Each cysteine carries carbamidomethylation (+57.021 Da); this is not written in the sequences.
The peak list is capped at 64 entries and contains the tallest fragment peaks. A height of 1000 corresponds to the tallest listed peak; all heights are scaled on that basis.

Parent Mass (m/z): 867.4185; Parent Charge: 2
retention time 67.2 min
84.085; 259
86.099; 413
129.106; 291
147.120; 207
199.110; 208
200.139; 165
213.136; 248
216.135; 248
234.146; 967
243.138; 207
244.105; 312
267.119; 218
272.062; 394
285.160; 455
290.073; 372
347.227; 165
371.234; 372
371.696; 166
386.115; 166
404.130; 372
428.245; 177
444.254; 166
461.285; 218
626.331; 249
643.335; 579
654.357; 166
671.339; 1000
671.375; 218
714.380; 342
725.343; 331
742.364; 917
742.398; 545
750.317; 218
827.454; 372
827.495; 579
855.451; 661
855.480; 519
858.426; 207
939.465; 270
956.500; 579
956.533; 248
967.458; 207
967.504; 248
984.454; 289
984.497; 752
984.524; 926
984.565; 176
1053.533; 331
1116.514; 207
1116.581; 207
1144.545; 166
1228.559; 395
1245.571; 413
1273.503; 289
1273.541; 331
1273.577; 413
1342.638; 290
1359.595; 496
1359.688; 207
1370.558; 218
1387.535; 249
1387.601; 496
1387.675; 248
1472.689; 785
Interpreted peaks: 86.099 (Imm-L/I) | 216.135 (y2-H2O) | 234.146 (y2) | 347.227 (y3) | 371.234 (b3) | 371.696 (b7++) | 428.245 (b8++) | 671.339 (b6) | 742.398 (b7) | 855.480 (b8) | 858.426 (parent-H2O++) | 984.524 (b9) | 1144.545 (b10) | 1273.577 (b11) | 1387.601 (b12)
Top candidate: RTIGNEALECENISK [almost certain, 99%]
Bonds covered: 9 of 14; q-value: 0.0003; Precursor neutral mass: 1732.822 Da

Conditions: The sample: organism: Helicobacter pylori. The protein sample was treated with trypsin for digestion.